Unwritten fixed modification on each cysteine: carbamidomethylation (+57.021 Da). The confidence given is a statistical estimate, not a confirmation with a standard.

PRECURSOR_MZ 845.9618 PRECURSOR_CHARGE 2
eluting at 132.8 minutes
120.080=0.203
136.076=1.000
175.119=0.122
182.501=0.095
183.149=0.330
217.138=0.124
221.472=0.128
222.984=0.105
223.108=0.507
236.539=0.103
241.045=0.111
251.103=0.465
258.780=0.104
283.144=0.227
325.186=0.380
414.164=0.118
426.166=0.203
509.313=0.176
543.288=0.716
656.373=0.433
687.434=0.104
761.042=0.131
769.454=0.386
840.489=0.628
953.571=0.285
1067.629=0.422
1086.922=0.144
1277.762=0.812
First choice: SYYPLNLALLPEAAR (99%)
Monoisotopic mass: 1689.9090 Da | Matched intensity: 73% | Cleavages seen: 9 of 14 | From protein: Small ribosomal subunit protein mS29 (CHLRE_03g176700v5, A0A2K3DXG4) | Protein positions: 68-82 | Organism: Chlamydomonas reinhardtii | Observed mass: 1689.909 Da | Order taken from the database: S1-Y2, P4-L5, P11-A14
Fragment matches:
120.080=0.203 "?"
136.076=1.000 "Y immonium"
175.119=0.122 "y(1)"
182.501=0.095 "?"
183.149=0.330 "?"
217.138=0.124 "?"
221.472=0.128 "?"
222.984=0.105 "?"
223.108=0.507 "a(2)"
236.539=0.103 "?"
241.045=0.111 "?"
251.103=0.465 "b(2)"
258.780=0.104 "?"
283.144=0.227 "?"
325.186=0.380 "internal-PLN"
414.164=0.118 "b(3)"
426.166=0.203 "?"
509.313=0.176 "?"
543.288=0.716 "y(5)"
656.373=0.433 "y(6)"
687.434=0.104 "?"
761.042=0.131 "?"
769.454=0.386 "y(7)"
840.489=0.628 "y(8)"
953.571=0.285 "y(9)"
1067.629=0.422 "y(10)"
1086.922=0.144 "?"
1277.762=0.812 "y(12)"

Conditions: Species sampled: Chlamydomonas reinhardtii. The study characterises the mitochondrial ribosome of the green alga Chlamydomonas reinhardtii by biochemistry, cryo-EM, cryo-ET and amiRNA knockdowns. Mitoribosomes were isolated from purified mitochondria by sucrose density gradients, and gradient fractions were analysed by nanoLC-MS/MS to identify their protein composition. Only one run is deposited here. The digesting enzyme was trypsin. The measurements were made on Q Exactive.